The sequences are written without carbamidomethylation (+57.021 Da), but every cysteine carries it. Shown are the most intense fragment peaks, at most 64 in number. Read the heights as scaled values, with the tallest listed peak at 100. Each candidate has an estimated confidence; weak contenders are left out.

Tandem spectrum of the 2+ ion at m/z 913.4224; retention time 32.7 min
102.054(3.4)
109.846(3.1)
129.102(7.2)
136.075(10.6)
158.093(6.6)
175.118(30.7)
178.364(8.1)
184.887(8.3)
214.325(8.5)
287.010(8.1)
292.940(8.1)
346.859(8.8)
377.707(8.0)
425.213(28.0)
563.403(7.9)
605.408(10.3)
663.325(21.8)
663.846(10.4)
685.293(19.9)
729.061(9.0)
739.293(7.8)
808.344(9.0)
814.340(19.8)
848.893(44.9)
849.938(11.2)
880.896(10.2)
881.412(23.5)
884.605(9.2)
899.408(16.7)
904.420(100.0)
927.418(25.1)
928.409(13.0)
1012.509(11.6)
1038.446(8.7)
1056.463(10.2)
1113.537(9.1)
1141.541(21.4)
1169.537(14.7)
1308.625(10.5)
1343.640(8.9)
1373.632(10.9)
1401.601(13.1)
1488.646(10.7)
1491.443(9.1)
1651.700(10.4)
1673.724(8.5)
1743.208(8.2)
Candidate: ENQERLEIEMESYR
Confidence in the match: secure, 99%
Elemental formula: C75H120N22O29S
Theoretical neutral mass: 1824.8312 Da
Intensity explained: 69%
Residues whose order the peaks leave open: N2-E4, M10-E11
Fragment matches:
a1	102.054
Y immonium	136.075
y1-NH3	158.093
y1	175.118
y3	425.213
y10++	663.325
y5	685.293
y6	814.340
y13++	848.893
b7-H2O	881.412
b7	899.408
parent-H2O++	904.420
y7	927.418
b8	1012.509
y8-H2O	1038.446
y8	1056.463
b9	1141.541
y9	1169.537
y10-NH3	1308.625
a11	1373.632
b11	1401.601
b12	1488.646
b13	1651.700

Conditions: The sample: run type: standard. The experiment used HCD for fragmentation. No biological sample was used; the peptides were synthesised.